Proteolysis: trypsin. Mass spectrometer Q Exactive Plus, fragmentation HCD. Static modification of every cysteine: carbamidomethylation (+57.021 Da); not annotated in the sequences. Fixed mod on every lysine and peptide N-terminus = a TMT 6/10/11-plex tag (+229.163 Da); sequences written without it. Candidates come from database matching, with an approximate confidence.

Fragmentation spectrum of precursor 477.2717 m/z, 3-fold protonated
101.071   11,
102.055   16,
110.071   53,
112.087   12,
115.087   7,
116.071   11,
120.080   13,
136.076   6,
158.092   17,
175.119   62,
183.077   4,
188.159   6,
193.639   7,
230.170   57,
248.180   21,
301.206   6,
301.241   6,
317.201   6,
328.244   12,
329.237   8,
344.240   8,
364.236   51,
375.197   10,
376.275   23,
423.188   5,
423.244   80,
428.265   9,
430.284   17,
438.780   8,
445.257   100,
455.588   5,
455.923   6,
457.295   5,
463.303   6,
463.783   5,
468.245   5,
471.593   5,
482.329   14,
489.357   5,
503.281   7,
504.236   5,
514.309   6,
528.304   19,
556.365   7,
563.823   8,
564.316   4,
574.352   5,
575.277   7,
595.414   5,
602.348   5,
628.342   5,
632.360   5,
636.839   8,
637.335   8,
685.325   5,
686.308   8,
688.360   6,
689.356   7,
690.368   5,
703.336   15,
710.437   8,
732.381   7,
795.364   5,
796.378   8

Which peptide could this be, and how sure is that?
- RLLDQAEAER 99%

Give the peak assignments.
y1 (175.119) | tag ion (230.170) | b4²⁺ (364.236) | b7²⁺ (528.304) | y1-NH3 (158.092) | Imm-E (102.055) | y6 (703.336) | b2-NH3 (482.329) | Imm-R-NH3 (112.087) | Imm-Q (101.071) | y3 (375.197) | b5²⁺ (428.265) | b8²⁺ (563.823) | b4-NH3 (710.437) | y6-NH3 (686.308) | b1²⁺ (193.639) | y5 (575.277) | b3-NH3 (595.414) | b9²⁺ (628.342) | b6²⁺ (463.783) | parent-NH3³⁺ (471.593) | y6-H2O (685.325) | y4 (504.236)

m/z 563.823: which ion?
What appears at m/z 563.823 is b8²⁺, namely the first 8 residues (RLLDQAEA), charge 2+.

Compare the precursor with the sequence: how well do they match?
Against the calculated m/z of 477.2702, the error is +3.1 ppm.

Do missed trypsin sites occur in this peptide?
It contains 1, located after R1.